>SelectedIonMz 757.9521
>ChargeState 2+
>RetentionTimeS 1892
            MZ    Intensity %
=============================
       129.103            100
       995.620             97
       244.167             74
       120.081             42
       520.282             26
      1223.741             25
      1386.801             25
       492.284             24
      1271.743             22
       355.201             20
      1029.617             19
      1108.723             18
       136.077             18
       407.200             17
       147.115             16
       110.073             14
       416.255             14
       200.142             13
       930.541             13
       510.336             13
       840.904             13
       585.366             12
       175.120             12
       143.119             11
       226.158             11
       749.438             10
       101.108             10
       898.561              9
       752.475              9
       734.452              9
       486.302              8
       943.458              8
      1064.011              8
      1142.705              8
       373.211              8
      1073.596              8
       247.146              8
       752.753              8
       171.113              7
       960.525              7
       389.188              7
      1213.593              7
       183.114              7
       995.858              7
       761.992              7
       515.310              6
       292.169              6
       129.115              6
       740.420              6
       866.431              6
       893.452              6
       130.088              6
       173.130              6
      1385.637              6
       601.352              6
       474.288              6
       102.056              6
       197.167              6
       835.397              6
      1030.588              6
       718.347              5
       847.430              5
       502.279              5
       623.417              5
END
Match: KYDLPLTVVIEPK
Conf.: confident
Chemical formula: C72H119N15O20
Theoretical neutral mass: 1513.8756 Da
Precursor mass error: +9.3 ppm
Intensity explained: 69%
Protein match: Leucine--tRNA ligase (leuS, A0A4P6HP58)
Residues the ladder does not order: L6-V8
Peak annotations: 129.10 (y1-H2O); 995.62 (y9); 244.17 (y2); 520.28 (b4); 1223.74 (y11); 1386.80 (y12); 492.28 (a4); 1271.74 (b11); 355.20 (y3-H2O); 1029.62 (b9); 1108.72 (y10); 136.08 (Imm-Y); 407.20 (b3); 147.12 (y1); 930.54 (b8); 510.34 (internal PLTVV); 585.37 (y5); 226.16 (y2-H2O); 749.44 (p-NH3++); 101.11 (a1); 898.56 (y8); 486.30 (y4); 1142.71 (b10); 373.21 (y3); 389.19 (b3-H2O); 515.31 (b9++); 292.17 (b2); 130.09 (y1-NH3); 102.06 (Imm-E); 502.28 (b4-H2O); 623.42 (internal PLTVVI)

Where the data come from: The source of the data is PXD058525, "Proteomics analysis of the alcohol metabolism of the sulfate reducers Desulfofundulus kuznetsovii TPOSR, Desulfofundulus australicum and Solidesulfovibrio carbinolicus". The sample: material: cells; genotype: wild type; treatment: electron donor: methanol; dose: 20 mM; medium: sulfate basal medium with cobalt and vitamin B12; time: mid-exponential phase. The peptides result from digestion with trypsin. Setup: Orbitrap Exploris 480, HCD.